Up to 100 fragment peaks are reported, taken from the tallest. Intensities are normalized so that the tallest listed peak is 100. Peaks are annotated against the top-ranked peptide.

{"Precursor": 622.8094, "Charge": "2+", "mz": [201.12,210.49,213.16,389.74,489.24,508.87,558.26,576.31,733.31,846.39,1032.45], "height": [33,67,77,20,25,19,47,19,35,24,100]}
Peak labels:
| m/z | ion |
|---|---|
| 489.24 | y4 |
| 733.31 | y6 |
| 846.39 | y7 |
| 1032.45 | y9 |
| 213.16 | b2 |
Hits: {"IVADLEDAENR": "90%"}
Modified residues: none
Theoretical neutral mass: 1243.6044 Da
Cleavages seen: 4 of 10
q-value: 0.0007

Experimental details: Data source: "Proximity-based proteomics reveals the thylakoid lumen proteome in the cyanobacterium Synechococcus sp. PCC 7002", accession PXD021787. Species in the dataset: Synechococcus sp. and Picosynechococcus sp. PCC 7002. Experimental condition: strain: PCC 7002; material: cells; medium: A+ medium, 37 °C, continuous light; treatment: biotin-phenol 2.5 mM 30 min then H2O2 10 mM 1 min (APEX2 labelling); extract: streptavidin enrichment of biotinylated proteins, on-bead trypsin digest. enzyme=trypsin. Source instrument: Q Exactive HF-X. Charge deconvolution was applied to those fragments whose charge was readable.